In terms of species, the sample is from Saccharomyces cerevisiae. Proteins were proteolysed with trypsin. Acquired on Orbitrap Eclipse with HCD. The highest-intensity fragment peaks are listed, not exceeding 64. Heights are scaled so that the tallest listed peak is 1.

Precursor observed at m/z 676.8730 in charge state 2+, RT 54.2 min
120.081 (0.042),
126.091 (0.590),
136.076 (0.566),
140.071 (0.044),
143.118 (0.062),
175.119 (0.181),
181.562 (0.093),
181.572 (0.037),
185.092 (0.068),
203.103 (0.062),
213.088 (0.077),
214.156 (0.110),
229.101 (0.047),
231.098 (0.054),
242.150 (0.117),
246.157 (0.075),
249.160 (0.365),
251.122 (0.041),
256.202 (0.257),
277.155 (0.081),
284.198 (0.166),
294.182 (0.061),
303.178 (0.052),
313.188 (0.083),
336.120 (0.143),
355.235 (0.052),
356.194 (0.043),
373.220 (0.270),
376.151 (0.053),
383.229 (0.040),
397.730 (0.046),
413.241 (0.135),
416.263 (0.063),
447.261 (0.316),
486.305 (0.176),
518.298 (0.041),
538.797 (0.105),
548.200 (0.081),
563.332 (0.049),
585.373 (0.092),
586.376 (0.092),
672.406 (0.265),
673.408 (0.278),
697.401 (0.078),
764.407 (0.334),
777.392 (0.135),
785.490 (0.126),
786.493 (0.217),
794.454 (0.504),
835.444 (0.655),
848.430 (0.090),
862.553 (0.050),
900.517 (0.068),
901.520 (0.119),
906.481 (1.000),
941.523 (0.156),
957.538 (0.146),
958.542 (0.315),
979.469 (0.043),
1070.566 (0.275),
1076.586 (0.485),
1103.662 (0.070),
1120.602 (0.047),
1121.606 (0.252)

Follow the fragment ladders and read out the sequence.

The 2+ precursor at m/z 676.8730 corresponds to a neutral mass of 1351.731 Da.

In the y series, reading runs from the C-terminus and begins at water plus a proton (19.018):
y1 175.119: +156.101 = R
y2 303.178: +128.059 = Q
y3 416.263: +113.085 = L/I
y4 563.332: +147.069 = F
y6 764.407: +201.075 = a gap that fits N + S (order open)
y7 835.444: +71.037 = A
y8 906.481: +71.037 = A
y? 1076.586: +170.105 = a gap that fits A + V, or G + L/I (order open)
Gap from the last y ion to MH+: 276.15 = a gap that fits L/I + Y (order open)

b ladder, starting at 1.007 for a proton, read from the N-terminus:
b2 277.155: +276.148 = a gap that fits L/I + Y (order open)
b? 447.261: +170.106 = a gap that fits A + V, or G + L/I (order open)
b? 518.298: +71.037 = A

Putting the steps together: <gap 276.148><gap 170.106>AA<gap 201.075>FLQR. This is not a full sequence. Leu and Ile weigh the same, so both are written L.

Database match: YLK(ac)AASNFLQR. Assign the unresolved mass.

- YL: calculated 276.147, observed 276.148
- K(ac): calculated 170.106, observed 170.106
- SN: calculated 201.075, observed 201.075
The whole peptide comes to 1351.725 Da, against 1351.731 measured.

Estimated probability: 0.99
What each peak is: 120.081: imm F | 126.091: imm K(ac)-NH3 | 136.076: imm Y | 143.118: imm K(ac) | 175.119: y1 | 249.160: a2 | 277.155: b2 | 303.178: y2 | 313.188: int(K(ac)AA) | 355.235: int(LK(ac)A) | 416.263: y3 | 447.261: b3 | 518.298: b4 | 538.797: y9^2 | 563.332: y4 | 764.407: y6 | 835.444: y7 | 906.481: y8 | 1076.586: y9